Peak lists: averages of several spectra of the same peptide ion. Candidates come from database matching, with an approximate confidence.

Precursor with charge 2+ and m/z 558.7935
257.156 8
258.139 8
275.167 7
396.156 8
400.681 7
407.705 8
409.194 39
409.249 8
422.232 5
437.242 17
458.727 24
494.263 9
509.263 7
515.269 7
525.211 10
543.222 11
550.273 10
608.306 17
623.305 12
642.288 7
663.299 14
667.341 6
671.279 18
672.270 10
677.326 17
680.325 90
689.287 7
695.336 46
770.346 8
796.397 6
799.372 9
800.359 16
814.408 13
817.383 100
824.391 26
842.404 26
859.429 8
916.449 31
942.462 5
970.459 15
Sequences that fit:
1. SLVHGNSFQK (99%)
PTMs: none; Chemical formula: C49H77N15O15; Calculated mass: 1115.5724 Da; Share of listed intensity explained: 87%; Bond coverage: 9 of 9; Order not fixed by the main ion series: none
Marked peaks:
m/z 257.156: y2-H2O+
m/z 258.139: y2-NH3+
m/z 275.167: y2+
m/z 396.156: int HGNS
m/z 400.681: y7-NH3++
m/z 409.194: y7++
m/z 409.249: a4+
m/z 422.232: y3+
m/z 437.242: b4+
m/z 458.727: y8++
m/z 494.263: b5+
m/z 509.263: y4+
m/z 515.269: y9++
m/z 550.273: precursor-NH3++
m/z 608.306: b6+
m/z 623.305: y5+
m/z 663.299: y6-NH3+
m/z 667.341: a7+
m/z 677.326: b7-H2O+
m/z 680.325: y6+
m/z 695.336: b7+
m/z 799.372: y7-H2O+
m/z 800.359: y7-NH3+
m/z 814.408: a8+
m/z 817.383: y7+
m/z 824.391: b8-H2O+
m/z 842.404: b8+
m/z 916.449: y8+
m/z 942.462: a9+
m/z 970.459: b9+

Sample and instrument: The sample was taken from Zea mays. Frag. method: CID.